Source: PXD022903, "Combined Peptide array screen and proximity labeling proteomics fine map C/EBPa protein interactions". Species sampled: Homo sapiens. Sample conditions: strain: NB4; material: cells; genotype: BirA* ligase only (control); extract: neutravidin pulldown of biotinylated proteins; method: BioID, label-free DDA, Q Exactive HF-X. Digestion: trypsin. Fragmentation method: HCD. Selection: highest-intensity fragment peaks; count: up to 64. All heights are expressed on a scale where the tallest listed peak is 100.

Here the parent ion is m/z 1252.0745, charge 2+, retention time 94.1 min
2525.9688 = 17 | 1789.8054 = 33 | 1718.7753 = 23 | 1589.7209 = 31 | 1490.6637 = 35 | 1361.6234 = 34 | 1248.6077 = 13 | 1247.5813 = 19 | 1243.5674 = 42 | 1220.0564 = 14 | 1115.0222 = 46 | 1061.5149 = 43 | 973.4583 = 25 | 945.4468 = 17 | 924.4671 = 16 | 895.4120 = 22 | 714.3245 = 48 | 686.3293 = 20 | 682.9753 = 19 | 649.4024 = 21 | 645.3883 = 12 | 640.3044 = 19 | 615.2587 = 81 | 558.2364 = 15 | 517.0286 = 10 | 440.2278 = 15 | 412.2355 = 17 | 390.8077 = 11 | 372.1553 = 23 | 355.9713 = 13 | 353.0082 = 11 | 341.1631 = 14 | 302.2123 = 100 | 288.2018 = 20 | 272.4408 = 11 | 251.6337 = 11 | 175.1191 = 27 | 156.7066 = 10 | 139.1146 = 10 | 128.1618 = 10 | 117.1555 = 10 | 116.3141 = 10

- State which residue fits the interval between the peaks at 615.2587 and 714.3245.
  They sit 99.0658 apart, and that matches valine (V) (residue mass 99.0684).

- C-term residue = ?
  Arginine, written R.

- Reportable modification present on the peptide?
  Yes, this peptide has cyclisation to pyroglutamate on the N-terminus and carbamidomethylation on C15.

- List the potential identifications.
  #1 (pyro)-QYPWGVAEVENGEHC(cam)DFTILR (prob. 0.99)

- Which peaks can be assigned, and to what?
  y_1 (175.1191); y_2 (288.2018); internal-PWG (341.1631); b_3 (372.1553); internal-PWGV (440.2278); b_4 (558.2364); b_5 (615.2587); internal-PWGVAE (640.3044); y_5 (649.4024); a_6 (686.3293); b_6 (714.3245); y_15 2+ (895.4120); y_7 (924.4671); y_17 2+ (973.4583); y_8 (1061.5149); y_19 2+ (1115.0222); precursor-NH3 2+ (1243.5674); y_10 (1247.5813); y_11 (1361.6234); y_12 (1490.6637); y_13 (1589.7209); y_14 (1718.7753); y_15 (1789.8054)

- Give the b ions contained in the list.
  b3, b4, b5 and b6.